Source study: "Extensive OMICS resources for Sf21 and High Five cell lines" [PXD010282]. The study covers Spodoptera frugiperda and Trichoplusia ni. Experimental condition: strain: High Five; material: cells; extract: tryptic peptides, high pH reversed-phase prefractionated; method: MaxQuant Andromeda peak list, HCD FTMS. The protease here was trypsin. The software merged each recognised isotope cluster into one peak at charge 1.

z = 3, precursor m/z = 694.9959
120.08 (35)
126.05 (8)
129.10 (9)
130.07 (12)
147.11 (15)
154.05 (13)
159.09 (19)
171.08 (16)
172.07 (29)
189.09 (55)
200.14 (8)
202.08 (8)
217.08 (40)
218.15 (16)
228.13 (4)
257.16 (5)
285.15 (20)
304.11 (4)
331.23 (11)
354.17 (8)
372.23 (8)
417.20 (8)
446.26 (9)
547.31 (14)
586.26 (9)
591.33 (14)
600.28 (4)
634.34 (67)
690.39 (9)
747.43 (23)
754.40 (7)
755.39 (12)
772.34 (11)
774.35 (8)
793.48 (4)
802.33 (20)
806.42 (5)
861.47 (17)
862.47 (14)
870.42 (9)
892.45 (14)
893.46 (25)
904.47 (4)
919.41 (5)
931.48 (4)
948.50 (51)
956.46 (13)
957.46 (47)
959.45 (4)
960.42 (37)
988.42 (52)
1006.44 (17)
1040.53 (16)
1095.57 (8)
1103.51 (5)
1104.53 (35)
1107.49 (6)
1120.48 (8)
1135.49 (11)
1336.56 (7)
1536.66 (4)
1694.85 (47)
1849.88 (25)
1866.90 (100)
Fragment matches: y1 147.11 | y2 218.15 | y3 331.23 | y4 446.26 | y5 547.31 | y6 634.34 | y7 747.43 | y8 861.47 | y9 948.50 | y10 1095.57 | y14 1694.85 | y16 1866.90 | b2 217.08 | b7 802.33 | b8 988.42 | b9 1135.49 | b11 1336.56 | b13 1536.66 | y1-H2O 129.10 | y2-H2O 200.14 | y9-NH3 931.48 | y16-NH3 1849.88 | b17-NH3++ 960.42 | a2 189.09 | a9 1107.49 | SN internal 202.08 | NL internal 228.13 | STD internal 304.11 | LSTD internal 417.20 | imm. F 120.08 | imm. W 159.09
Likeliest peptide: SEGDQREWFSNLSTDLAK (99%)
PTMs: none | Molecular formula: C89H135N25O33 | Monoisotopic mass: 2081.9654 Da | Mass error: +0.2 ppm | Backbone bonds with an ion: 13 of 17 | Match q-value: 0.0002 | Protein: MIT domain-containing protein 1-like (LOC113500222, A0A7E5W7T5) | Protein positions: 153-170